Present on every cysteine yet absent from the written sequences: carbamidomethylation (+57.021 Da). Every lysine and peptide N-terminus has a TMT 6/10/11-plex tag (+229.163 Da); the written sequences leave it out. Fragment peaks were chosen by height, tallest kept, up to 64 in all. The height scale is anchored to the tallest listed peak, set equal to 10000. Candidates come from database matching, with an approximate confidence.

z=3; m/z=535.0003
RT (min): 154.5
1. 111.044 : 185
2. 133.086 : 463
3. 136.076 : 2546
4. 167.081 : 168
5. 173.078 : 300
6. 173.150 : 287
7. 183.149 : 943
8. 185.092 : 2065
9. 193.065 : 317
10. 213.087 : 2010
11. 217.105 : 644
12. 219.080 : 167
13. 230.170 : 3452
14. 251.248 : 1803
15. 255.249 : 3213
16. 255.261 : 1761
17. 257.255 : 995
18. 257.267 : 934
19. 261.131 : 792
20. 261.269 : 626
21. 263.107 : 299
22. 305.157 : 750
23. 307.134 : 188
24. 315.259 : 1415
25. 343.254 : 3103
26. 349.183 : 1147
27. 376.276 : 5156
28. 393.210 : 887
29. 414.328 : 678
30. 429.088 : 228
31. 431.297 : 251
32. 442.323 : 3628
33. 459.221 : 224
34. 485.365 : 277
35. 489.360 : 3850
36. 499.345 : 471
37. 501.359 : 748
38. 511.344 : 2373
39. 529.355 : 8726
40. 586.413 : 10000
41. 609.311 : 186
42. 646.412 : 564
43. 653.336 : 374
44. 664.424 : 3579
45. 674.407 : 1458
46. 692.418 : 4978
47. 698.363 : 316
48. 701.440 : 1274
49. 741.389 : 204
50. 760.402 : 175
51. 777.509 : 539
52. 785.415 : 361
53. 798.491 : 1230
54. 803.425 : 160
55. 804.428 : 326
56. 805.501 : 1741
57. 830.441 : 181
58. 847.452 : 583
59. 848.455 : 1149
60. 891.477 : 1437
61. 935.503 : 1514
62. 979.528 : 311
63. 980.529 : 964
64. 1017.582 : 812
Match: LVSYLPDPLK
Match confidence: confident, 99%
Molecular formula: C71[13C]8H129N13[15N]2O19
Theoretical neutral mass: 1601.9798 Da
Precursor mass error: -0.5 ppm
Explained intensity: 71%
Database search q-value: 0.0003
Observed mass: 1601.979 Da
Order taken from the database: none
Peak labels:
1. 111.044 : 185 none
2. 133.086 : 463 none
3. 136.076 : 2546 Y immonium
4. 167.081 : 168 none
5. 173.078 : 300 none
6. 173.150 : 287 none
7. 183.149 : 943 none
8. 185.092 : 2065 int. PD-CO
9. 193.065 : 317 none
10. 213.087 : 2010 int. PD
11. 217.105 : 644 none
12. 219.080 : 167 none
13. 230.170 : 3452 intact tag
14. 251.248 : 1803 none
15. 255.249 : 3213 none
16. 255.261 : 1761 none
17. 257.255 : 995 none
18. 257.267 : 934 none
19. 261.131 : 792 none
20. 261.269 : 626 none
21. 263.107 : 299 none
22. 305.157 : 750 none
23. 307.134 : 188 none
24. 315.259 : 1415 a1
25. 343.254 : 3103 b1
26. 349.183 : 1147 none
27. 376.276 : 5156 y1
28. 393.210 : 887 none
29. 414.328 : 678 a2
30. 429.088 : 228 none
31. 431.297 : 251 none
32. 442.323 : 3628 b2
33. 459.221 : 224 none
34. 485.365 : 277 none
35. 489.360 : 3850 y2
36. 499.345 : 471 none
37. 501.359 : 748 a3
38. 511.344 : 2373 b3-H2O
39. 529.355 : 8726 b3
40. 586.413 : 10000 y3
41. 609.311 : 186 none
42. 646.412 : 564 none
43. 653.336 : 374 none
44. 664.424 : 3579 a4
45. 674.407 : 1458 b4-H2O
46. 692.418 : 4978 b4
47. 698.363 : 316 none
48. 701.440 : 1274 y4
49. 741.389 : 204 none
50. 760.402 : 175 none
51. 777.509 : 539 a5
52. 785.415 : 361 none
53. 798.491 : 1230 y5
54. 803.425 : 160 none
55. 804.428 : 326 none
56. 805.501 : 1741 b5
57. 830.441 : 181 none
58. 847.452 : 583 none
59. 848.455 : 1149 none
60. 891.477 : 1437 none
61. 935.503 : 1514 none
62. 979.528 : 311 none
63. 980.529 : 964 none
64. 1017.582 : 812 b7

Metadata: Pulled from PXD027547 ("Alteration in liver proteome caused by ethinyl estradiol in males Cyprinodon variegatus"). The biological material was derived from Cyprinodon variegatus. Recorded for this sample: run type: fraction series; material: liver; sex: male; TMT mix: 5 ethinyl estradiol 100 ng/L pools and 5 solvent control (DMSO) pools; time: 7 days exposure. enzyme=trypsin. Measured on LTQ Orbitrap Elite.